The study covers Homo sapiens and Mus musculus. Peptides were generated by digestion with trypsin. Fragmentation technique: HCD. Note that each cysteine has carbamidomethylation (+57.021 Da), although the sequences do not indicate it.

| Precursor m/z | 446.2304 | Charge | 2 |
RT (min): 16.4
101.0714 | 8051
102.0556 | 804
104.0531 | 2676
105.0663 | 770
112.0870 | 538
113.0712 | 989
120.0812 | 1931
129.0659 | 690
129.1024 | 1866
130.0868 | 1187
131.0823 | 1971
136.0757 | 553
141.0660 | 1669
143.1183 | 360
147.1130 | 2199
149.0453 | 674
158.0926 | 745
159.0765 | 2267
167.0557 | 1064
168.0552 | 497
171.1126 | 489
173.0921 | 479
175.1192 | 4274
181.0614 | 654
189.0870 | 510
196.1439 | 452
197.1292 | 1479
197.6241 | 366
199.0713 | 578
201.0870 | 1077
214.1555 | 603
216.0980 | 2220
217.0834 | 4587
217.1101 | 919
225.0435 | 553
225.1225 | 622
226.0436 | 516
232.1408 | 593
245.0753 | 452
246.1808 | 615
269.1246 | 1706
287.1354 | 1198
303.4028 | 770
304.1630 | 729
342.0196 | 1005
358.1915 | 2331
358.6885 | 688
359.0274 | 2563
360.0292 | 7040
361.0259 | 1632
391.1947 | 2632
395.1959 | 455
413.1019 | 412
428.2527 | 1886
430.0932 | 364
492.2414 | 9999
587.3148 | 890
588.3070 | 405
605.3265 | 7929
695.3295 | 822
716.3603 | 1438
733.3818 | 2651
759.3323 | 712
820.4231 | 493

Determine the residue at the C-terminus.
Arginine, symbol R.

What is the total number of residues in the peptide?
Its length is 8 residues.

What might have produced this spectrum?
ASQLTSER (confidence 0.99)

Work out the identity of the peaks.
101.0714: imm Q
102.0556: imm E
112.0870: imm R-NH3
131.0823: a2
141.0660: b2-H2O
158.0926: y1-NH3
159.0765: b2
175.1192: y1
189.0870: int TS
199.0713: int SE-H2O
216.0980: int SQ
217.0834: int SE
269.1246: b3-H2O
287.1354: b3
304.1630: y2
358.1915: y6-H2O²⁺
391.1947: y3
492.2414: y4
587.3148: y5-H2O
605.3265: y5
716.3603: y6-NH3
733.3818: y6
820.4231: y7

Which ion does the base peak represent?
m/z 492.2414 corresponds to y4, i.e. the last 4 residues (TSER), charge 1+.